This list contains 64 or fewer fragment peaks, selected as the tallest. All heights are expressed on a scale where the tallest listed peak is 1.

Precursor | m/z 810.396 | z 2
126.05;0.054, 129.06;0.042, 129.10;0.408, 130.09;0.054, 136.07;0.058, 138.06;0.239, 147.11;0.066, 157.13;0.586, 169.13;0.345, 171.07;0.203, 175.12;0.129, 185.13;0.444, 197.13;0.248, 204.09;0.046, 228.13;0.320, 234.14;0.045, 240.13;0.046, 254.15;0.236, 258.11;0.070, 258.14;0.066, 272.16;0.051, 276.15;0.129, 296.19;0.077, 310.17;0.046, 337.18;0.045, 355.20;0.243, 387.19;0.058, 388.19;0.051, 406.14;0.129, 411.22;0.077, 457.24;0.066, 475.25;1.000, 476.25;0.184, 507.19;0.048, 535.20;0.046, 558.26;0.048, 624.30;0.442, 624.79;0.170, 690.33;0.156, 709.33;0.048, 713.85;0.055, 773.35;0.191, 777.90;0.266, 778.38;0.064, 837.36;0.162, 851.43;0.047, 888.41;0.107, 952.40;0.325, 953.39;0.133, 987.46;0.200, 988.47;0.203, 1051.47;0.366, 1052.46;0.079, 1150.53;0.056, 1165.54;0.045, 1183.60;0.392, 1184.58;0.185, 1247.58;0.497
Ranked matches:
1) ALSTPVVDM(ox)SQPGSSK, 0.90
Matched intensity: 58% | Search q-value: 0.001 | Protein: FHA domain-containing protein (DPMN_065973, A0A9D3YWY0) | Organism: Dreissena polymorpha
Assigned peaks: 129.10 is y1-H2O+ | 130.09 is y1-NH3+ | 147.11 is y1+ | 157.13 is a2+ | 169.13 is internal-PV-CO | 185.13 is b2+ | 197.13 is internal-PV | 234.14 is y2+ | 254.15 is b3-H2O+ | 272.16 is b3+ | 355.20 is b4-H2O+ | 457.24 is y5-H2O+ | 475.25 is y5+ | 558.26 is internal-PVVDM(ox) | 624.30 is y12++ | 690.33 is y7+ | 709.33 is y14-H2O++ | 837.36 is y8+ | 952.40 is y9+ | 1051.47 is y10+ | 1150.53 is y11+ | 1247.58 is y12+

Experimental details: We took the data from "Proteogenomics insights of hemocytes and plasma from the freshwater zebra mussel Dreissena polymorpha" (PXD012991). This sample is of Dreissena polymorpha origin. The proteins underwent trypsin digestion. Data were collected on Q Exactive.